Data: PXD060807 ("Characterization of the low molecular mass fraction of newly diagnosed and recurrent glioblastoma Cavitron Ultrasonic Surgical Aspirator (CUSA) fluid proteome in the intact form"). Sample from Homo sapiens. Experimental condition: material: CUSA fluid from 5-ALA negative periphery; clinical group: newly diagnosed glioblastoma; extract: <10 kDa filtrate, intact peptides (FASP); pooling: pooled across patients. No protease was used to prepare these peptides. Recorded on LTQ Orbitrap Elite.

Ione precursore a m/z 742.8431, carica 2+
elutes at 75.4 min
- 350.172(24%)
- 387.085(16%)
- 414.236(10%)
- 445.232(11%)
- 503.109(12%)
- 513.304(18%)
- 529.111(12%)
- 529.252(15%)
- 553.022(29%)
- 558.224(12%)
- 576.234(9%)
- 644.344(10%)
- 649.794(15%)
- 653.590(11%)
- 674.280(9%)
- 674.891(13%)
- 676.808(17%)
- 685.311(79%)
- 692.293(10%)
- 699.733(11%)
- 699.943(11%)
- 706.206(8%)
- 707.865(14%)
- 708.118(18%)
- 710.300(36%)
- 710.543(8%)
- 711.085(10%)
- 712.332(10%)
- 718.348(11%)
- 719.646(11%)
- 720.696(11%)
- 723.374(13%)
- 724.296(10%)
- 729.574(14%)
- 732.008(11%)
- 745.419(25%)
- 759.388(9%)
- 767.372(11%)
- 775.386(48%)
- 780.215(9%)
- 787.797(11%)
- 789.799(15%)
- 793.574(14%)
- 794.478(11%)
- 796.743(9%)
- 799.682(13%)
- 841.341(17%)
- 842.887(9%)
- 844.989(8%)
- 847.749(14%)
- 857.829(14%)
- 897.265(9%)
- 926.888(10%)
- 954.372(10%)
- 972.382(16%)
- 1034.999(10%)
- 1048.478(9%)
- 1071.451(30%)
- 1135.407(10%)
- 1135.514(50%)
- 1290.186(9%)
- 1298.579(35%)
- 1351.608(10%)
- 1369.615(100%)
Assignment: SYVSSGEMMVGGLAP
Confidence: confident
Modifications: none | Calculated monoisotopic mass: 1483.6687 Da | Precursor mass error: +2.0 ppm | Share of listed intensity explained: 40% | Protein: Glial fibrillary acidic protein (GFAP, P14136) | Neutral mass: 1483.672 Da | Order taken from the database: S1-V3, S5-E7, G11-L13
Peak annotations:
414.236 y5
513.304 y6
644.344 y7
775.386 y8
1048.478 y11
1135.514 y12
350.172 b3
710.300 b7
841.341 b8
972.382 b9
1071.451 b10
1298.579 b13
1369.615 b14
692.293 b7-H2O
954.372 b9-H2O
1351.608 b14-H2O